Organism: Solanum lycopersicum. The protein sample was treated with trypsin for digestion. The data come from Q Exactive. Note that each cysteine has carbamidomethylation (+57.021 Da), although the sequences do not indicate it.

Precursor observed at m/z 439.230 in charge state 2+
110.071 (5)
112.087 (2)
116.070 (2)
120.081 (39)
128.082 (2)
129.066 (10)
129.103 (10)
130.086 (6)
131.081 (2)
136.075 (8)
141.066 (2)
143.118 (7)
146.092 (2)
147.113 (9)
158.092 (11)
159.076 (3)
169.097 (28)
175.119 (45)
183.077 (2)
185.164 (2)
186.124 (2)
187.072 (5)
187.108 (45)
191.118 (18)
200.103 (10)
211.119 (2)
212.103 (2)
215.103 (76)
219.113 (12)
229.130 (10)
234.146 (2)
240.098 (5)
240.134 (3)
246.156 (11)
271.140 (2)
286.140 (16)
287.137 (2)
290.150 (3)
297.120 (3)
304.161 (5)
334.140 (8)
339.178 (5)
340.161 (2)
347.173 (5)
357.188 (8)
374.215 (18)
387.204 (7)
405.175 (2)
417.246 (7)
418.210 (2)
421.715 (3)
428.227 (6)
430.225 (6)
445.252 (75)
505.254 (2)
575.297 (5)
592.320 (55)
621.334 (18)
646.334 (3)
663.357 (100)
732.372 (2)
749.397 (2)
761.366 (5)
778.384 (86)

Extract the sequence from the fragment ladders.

The precursor's neutral mass is 876.445 Da, given m/z 439.230 and charge 2+.

With water plus a proton (19.018) as the starting point, the y ladder from the C-terminus reads:
y1 175.119: +156.101 = R
y2 246.156: +71.037 = A
y3 374.215: +128.059 = Q
y4 445.252: +71.037 = A
y5 592.320: +147.068 = F
y6 663.357: +71.037 = A
y7 778.384: +115.027 = D
From the final y ion to the whole peptide (MH+): 99.07 = V

b ladder (N-terminus first), start = proton (1.007):
b2 215.103: +214.096 = possibly D + V (order not shown)
b3 286.140: +71.037 = A

Calculated mass 876.445 Da; matched peptide VDAFAQAR.

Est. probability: 99%
Peaks accounted for: 175.119 (y1), 246.156 (y2), 374.215 (y3), 445.252 (y4), 592.320 (y5), 663.357 (y6), 778.384 (y7), 215.103 (b2), 286.140 (b3), 158.092 (y1-NH3), 229.130 (y2-NH3), 357.188 (y3-NH3), 428.227 (y4-NH3), 575.297 (y5-NH3), 646.334 (y6-NH3), 187.108 (a2), 430.225 (p-H2O 2+), 159.076 (int. DA-CO), 187.072 (int. DA), 191.118 (int. AF-CO), 200.103 (int. AQ), 219.113 (int. AF), 271.140 (int. AQA), 290.150 (int. AFA), 334.140 (int. DAF), 347.173 (int. FAQ), 405.175 (int. DAFA), 418.210 (int. AFAQ), 112.087 (immonium R-NH3), 120.081 (immonium F)